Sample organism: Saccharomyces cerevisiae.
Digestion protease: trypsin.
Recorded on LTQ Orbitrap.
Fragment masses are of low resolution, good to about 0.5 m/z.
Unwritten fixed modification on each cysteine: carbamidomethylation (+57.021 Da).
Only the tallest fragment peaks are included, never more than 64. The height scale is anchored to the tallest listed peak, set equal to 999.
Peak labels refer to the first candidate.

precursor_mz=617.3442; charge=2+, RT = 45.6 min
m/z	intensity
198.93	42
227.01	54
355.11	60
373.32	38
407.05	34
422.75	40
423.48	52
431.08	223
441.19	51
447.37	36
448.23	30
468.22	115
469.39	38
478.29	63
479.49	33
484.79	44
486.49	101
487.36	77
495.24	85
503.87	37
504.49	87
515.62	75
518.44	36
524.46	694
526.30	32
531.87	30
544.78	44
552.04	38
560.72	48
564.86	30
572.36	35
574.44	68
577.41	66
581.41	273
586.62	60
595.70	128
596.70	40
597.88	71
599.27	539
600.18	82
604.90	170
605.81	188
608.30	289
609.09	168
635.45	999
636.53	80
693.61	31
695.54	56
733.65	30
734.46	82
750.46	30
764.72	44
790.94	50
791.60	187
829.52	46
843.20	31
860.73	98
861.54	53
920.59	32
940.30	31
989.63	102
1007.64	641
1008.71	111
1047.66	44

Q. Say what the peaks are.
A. 423.48 is y3 +ELR[Label:13C(6)]; 635.45 is y5 +PD; 734.46 is y6 +V; 791.60 is y7 +G; 920.59 is y8 +E; 1007.64 is y9 +S; 504.49 is y9(2+); 599.27 is b6; 989.63 is y9-18; 581.41 is b6-18; 608.30 is p-18(2+); 600.18 is b6 isotope; 636.53 is y5 isotope; 1008.71 is y9 isotope

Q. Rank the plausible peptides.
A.
1) IISEGVPDELR[Label:13C(6)] (prob. 99%)

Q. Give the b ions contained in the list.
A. b6.

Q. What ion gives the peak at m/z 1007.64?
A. Identity of m/z 1007.64: y9 - the last 9 residues (SEGVPDELR), charge 1+.

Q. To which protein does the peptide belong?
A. RQC trigger complex subunit CUE3 (CUE3, P53137), residues 406 to 416.

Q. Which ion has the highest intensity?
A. The signal at m/z 635.45 corresponds to y5, namely the last 5 residues (PDELR), charge 1+.